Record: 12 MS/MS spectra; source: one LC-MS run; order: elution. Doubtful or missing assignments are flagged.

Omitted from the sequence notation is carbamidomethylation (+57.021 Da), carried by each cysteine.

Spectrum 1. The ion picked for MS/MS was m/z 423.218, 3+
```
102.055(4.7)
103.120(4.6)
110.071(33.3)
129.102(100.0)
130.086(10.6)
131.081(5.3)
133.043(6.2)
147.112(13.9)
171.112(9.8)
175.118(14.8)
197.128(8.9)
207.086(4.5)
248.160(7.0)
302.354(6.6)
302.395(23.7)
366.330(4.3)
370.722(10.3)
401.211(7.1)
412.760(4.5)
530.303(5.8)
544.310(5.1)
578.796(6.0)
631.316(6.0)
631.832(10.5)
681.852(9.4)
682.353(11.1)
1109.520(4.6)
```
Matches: no confident match

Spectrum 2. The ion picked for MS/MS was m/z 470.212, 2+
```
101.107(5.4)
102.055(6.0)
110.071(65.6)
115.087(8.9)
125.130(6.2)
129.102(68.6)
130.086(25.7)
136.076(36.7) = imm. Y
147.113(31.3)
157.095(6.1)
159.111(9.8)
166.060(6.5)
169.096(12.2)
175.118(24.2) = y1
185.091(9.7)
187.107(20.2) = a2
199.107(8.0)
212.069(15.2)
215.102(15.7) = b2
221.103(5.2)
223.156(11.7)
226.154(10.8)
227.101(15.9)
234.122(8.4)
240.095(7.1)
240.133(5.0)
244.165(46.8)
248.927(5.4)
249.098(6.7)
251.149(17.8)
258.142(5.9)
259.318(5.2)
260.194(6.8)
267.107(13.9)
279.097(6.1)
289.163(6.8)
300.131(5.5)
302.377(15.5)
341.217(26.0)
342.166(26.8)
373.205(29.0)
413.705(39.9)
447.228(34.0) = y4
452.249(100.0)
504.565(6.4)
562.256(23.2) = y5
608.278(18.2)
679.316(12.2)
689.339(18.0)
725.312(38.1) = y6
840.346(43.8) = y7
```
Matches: {"VDYDSQGR": "fairly high"}

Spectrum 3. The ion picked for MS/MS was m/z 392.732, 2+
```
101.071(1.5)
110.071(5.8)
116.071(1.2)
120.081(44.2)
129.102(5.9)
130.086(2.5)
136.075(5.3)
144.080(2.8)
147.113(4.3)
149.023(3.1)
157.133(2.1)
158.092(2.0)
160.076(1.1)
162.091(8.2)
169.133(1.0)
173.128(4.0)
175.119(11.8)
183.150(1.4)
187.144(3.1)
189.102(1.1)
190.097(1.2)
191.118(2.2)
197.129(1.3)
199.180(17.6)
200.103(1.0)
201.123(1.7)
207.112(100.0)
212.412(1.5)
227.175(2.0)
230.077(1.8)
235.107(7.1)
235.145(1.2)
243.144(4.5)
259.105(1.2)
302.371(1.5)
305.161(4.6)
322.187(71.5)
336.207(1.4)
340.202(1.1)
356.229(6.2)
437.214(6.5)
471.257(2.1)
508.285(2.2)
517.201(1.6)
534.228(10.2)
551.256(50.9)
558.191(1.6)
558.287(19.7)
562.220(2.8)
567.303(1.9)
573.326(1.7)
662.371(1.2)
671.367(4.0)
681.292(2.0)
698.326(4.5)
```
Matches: unidentified

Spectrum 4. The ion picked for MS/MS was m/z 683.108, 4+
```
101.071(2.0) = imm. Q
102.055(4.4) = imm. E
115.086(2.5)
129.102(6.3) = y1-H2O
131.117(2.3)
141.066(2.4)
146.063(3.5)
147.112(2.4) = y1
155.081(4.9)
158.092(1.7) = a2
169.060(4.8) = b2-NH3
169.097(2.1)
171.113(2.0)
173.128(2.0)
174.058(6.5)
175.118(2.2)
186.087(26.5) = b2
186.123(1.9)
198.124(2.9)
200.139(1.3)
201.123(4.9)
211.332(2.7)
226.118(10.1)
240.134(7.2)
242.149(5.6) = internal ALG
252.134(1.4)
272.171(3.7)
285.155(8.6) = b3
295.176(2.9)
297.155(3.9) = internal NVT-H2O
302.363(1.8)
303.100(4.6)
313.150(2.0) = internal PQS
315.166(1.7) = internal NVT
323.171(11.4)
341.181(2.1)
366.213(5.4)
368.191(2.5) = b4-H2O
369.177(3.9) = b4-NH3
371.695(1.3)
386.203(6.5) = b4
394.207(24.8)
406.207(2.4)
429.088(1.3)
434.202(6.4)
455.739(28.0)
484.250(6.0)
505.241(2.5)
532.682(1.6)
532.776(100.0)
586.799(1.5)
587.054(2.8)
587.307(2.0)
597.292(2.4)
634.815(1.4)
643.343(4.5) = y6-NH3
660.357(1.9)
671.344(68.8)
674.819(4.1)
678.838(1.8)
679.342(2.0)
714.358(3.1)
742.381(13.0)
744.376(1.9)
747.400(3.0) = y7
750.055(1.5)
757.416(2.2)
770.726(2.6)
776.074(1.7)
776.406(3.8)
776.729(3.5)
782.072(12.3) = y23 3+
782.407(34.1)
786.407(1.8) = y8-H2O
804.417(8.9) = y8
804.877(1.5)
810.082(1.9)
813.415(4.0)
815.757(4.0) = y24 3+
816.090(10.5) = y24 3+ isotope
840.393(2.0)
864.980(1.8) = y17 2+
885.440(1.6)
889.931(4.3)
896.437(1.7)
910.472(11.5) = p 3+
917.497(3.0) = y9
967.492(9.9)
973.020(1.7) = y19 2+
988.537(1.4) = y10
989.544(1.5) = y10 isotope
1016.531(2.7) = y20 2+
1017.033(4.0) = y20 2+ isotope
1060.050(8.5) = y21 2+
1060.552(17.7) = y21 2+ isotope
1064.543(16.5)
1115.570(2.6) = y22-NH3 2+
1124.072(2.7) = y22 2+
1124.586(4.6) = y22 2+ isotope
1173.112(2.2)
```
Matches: {"ANVTPQSSSELRPTTTAALGSGQEAKK": "high"}

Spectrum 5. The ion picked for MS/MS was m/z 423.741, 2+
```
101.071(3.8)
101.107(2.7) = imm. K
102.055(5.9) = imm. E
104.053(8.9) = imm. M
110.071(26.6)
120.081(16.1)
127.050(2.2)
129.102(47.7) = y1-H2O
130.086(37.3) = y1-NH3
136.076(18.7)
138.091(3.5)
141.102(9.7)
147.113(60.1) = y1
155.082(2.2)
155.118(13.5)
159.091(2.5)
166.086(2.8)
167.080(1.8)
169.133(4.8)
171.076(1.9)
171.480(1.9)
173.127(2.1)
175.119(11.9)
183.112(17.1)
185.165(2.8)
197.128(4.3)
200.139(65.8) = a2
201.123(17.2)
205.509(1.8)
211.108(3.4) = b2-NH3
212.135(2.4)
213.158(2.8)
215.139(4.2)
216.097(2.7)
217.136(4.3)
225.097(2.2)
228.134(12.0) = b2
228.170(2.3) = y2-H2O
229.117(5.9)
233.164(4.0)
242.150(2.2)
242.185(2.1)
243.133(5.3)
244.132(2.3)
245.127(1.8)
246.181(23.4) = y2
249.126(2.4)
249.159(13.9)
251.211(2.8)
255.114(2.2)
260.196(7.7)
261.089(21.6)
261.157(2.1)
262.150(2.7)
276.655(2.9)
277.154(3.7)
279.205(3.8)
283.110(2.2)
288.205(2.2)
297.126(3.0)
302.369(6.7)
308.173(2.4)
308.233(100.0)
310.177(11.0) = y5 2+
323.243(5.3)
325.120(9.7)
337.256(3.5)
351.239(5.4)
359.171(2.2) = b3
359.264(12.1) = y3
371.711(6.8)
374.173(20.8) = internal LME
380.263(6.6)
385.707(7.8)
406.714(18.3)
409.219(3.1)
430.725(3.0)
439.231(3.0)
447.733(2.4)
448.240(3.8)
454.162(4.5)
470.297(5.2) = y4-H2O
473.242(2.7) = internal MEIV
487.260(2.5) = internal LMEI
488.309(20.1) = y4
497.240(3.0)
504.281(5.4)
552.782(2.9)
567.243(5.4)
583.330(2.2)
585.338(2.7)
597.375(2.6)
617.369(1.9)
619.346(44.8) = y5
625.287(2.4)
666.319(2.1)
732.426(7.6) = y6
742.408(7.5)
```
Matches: {"NLMEIVK": "fairly high"}

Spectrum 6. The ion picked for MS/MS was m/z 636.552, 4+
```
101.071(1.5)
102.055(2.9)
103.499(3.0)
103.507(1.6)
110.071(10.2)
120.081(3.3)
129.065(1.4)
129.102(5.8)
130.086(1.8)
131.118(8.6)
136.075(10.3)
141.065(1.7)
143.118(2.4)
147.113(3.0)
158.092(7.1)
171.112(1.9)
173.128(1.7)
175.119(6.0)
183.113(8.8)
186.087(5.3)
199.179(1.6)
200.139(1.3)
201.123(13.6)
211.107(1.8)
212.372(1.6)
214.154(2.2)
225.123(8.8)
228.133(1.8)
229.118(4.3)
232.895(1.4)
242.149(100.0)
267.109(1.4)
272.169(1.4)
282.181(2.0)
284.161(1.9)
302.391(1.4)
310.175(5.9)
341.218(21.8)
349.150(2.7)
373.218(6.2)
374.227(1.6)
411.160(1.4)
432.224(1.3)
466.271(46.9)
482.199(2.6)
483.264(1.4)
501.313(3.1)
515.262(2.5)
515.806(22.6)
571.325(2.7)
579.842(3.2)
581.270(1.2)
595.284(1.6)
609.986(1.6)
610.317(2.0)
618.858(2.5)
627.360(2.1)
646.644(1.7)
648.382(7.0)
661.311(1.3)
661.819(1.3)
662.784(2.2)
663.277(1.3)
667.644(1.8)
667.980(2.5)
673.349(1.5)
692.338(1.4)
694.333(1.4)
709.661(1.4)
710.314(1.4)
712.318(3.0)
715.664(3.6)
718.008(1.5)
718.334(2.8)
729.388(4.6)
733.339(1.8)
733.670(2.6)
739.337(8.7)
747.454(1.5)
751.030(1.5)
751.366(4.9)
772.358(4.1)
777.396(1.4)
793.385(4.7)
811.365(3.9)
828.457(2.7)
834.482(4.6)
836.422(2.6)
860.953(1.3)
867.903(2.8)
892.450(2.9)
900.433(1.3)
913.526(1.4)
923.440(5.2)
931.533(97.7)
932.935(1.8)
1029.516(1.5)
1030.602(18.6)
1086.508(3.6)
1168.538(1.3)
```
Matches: no reliable match
Seems to contain ions of: LQVPSVFKPTR/2 at m/z 636.38, with 175.119 y1, 242.149 b2, 341.218 b3, 373.218 y3, 501.313 y4, 648.382 y5, 747.454 y6, 834.482 y7, 931.533 y8, 1030.602 y9

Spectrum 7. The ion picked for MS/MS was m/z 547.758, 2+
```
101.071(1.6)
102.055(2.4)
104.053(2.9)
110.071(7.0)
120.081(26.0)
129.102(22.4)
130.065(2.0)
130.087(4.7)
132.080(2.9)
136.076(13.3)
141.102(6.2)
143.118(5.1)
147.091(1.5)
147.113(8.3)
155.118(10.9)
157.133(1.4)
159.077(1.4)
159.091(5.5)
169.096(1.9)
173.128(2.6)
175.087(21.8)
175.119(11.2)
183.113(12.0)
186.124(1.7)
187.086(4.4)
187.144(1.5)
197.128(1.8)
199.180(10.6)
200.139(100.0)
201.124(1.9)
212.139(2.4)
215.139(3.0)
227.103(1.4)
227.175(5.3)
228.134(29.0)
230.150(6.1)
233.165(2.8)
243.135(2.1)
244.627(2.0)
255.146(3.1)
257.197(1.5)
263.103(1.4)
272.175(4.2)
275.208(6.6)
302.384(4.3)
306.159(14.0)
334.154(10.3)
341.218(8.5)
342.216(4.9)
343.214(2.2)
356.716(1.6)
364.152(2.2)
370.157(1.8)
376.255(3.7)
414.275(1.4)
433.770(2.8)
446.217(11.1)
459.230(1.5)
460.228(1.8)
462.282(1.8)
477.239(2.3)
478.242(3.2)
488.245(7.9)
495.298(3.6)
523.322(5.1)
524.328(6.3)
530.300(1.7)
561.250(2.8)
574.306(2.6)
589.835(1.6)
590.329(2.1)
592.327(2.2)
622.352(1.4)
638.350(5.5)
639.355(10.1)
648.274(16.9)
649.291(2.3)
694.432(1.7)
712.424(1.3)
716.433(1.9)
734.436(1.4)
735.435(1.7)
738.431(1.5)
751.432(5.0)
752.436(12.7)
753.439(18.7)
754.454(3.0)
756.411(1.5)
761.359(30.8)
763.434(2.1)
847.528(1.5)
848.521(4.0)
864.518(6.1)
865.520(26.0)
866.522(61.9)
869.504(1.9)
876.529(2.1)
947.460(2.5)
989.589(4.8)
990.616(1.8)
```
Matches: no reliable match
Seems to contain ions of: NILIDFTKK/2 at m/z 546.33, with 147.113 y1, 228.134 b2, 275.208 y2, 341.218 b3, 376.255 y3, 523.322 y4, 638.350 y5, 751.432 y6, 864.518 y7

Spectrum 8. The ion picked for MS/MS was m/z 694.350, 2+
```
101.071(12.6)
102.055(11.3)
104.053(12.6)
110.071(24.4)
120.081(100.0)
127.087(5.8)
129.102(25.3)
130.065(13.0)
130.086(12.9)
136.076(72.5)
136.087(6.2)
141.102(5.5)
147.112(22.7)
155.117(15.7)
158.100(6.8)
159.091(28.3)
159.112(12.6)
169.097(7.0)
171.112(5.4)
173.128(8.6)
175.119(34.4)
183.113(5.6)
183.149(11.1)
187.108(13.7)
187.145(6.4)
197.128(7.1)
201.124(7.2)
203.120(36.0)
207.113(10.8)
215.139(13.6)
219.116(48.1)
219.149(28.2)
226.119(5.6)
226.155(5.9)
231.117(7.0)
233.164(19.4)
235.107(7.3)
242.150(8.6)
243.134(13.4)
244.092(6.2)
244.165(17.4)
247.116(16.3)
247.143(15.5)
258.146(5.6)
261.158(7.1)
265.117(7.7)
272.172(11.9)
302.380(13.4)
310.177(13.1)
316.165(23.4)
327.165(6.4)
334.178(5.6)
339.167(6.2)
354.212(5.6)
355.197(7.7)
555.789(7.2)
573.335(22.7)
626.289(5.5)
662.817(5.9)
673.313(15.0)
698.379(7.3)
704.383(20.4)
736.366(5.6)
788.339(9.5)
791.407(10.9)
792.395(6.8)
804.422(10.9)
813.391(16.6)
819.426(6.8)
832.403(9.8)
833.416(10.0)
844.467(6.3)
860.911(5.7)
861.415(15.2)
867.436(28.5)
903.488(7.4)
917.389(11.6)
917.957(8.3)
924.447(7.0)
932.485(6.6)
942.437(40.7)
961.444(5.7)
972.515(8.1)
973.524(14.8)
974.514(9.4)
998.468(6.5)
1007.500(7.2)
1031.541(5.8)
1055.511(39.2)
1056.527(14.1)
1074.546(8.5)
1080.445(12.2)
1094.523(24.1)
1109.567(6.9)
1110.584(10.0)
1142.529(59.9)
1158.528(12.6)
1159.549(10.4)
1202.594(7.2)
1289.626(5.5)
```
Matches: unknown

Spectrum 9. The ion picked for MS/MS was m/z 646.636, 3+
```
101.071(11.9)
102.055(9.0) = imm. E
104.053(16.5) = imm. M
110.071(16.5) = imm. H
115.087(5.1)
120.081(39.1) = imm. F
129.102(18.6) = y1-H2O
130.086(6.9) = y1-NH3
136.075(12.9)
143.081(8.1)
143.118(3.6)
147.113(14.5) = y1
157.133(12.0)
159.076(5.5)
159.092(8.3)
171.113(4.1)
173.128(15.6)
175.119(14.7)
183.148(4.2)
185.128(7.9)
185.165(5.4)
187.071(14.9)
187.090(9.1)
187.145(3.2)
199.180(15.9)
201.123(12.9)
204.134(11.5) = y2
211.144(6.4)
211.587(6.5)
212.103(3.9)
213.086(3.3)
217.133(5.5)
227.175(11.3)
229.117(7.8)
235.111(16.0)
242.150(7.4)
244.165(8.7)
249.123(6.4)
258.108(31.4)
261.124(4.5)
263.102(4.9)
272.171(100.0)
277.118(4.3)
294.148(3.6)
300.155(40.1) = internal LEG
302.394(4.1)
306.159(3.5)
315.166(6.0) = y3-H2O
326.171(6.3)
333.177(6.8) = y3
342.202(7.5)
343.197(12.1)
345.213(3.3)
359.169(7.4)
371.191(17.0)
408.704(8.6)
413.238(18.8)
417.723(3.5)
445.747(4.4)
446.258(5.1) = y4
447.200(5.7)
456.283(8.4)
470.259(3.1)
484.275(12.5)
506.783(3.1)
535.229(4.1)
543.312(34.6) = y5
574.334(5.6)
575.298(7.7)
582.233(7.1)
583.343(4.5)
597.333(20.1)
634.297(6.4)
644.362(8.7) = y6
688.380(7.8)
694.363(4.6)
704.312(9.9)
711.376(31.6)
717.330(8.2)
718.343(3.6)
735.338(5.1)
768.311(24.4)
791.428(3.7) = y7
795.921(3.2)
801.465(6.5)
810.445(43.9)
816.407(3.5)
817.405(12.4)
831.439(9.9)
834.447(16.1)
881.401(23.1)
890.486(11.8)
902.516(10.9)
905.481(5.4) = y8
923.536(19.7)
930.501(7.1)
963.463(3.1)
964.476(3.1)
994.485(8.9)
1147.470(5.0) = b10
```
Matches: {"MMNSHFLDGNFTPLEGK": "fairly high"}
Probable second peptide in the scan: DFQTLLTETPK/2 at m/z 646.84, with 244.165 y2, 263.102 b2, 345.213 y3, 575.298 y5, 688.380 y6, 801.465 y7, 902.516 y8

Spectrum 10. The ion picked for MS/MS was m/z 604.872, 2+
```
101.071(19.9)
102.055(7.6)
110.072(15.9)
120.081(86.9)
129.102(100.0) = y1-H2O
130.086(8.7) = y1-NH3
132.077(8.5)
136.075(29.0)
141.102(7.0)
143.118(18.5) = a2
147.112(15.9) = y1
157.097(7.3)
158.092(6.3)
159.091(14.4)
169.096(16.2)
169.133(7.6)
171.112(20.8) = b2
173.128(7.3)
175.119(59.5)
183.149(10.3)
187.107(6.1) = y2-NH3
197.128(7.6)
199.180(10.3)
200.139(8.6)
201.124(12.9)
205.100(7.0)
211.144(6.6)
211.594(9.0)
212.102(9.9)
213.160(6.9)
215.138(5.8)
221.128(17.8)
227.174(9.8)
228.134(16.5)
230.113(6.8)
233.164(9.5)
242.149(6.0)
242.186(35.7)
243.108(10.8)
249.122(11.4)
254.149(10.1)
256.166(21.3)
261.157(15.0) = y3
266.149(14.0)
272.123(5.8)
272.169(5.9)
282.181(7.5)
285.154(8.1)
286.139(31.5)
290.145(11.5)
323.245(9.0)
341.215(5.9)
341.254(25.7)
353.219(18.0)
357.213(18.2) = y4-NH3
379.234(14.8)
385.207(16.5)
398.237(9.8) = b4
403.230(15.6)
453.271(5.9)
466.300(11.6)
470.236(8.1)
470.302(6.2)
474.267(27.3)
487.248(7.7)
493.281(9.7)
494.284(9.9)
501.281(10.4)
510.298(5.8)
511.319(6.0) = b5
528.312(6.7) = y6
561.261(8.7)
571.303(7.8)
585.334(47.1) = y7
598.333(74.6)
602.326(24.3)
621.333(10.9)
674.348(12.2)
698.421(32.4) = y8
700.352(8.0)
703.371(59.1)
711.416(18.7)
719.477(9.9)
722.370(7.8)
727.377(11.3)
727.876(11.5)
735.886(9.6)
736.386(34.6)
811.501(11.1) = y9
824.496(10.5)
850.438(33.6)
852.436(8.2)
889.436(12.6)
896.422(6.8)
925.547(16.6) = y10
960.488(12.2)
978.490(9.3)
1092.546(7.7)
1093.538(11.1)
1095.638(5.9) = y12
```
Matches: {"LGINLLGGPLGGK": "high"}
Probable second peptide in the scan: LKVPPAINQFTQALDR/3 at m/z 604.34, with 175.119 y1, 242.186 b2, 290.145 y2, 341.254 b3, 403.230 y3, 474.267 y4, 602.326 y5, 703.371 y6, 719.477 b7, 850.438 y7, 978.490 y8, 1092.546 y9

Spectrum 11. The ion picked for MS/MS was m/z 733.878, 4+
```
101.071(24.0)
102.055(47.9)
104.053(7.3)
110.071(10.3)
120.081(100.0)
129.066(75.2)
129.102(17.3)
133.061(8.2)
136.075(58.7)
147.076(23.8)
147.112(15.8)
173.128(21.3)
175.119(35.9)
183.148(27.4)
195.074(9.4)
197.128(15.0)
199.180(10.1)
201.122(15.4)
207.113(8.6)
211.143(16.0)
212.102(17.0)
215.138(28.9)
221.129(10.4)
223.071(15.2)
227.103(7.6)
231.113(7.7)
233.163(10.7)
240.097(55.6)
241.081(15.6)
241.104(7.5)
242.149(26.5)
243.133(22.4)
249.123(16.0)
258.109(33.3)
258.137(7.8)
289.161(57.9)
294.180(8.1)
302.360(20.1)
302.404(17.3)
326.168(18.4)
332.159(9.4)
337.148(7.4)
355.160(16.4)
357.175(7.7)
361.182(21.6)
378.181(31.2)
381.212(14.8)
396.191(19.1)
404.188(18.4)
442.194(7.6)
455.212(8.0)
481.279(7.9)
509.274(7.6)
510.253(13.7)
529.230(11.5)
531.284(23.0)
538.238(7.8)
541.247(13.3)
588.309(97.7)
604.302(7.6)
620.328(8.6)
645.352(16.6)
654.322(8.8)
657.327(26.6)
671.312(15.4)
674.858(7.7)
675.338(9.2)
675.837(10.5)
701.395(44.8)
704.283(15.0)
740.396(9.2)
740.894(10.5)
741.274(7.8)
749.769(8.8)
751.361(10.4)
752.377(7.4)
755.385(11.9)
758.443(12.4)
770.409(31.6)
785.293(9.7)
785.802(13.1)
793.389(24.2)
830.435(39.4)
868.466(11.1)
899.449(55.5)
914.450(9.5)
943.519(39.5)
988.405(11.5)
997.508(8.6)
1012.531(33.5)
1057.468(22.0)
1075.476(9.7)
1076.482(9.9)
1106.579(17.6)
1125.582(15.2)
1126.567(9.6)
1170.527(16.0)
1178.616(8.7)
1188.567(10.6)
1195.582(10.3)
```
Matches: unassigned

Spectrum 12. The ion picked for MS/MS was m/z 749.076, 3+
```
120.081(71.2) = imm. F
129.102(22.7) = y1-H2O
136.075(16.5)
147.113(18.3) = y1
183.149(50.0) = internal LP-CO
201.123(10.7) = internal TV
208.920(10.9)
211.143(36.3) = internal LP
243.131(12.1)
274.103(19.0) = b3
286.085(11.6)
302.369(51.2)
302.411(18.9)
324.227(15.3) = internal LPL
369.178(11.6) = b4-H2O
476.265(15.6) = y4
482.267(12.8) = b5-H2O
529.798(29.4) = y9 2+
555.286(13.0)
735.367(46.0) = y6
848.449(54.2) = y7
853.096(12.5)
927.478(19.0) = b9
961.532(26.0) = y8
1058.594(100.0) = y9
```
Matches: {"GDTLLQALDFLPLLMQTVEK": "fairly high"}

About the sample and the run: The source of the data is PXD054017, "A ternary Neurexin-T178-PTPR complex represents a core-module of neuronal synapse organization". The study covers Mus musculus and Rattus norvegicus. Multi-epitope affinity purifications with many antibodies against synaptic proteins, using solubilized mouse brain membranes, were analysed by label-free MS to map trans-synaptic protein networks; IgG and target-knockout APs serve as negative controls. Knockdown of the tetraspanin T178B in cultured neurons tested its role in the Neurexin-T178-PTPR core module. Conditions of this sample: material: brain membrane fraction; treatment: none (input membranes); method: Q Exactive HF-X, HCD top25. Proteins were proteolysed with trypsin. MS/MS fragmentation: HCD.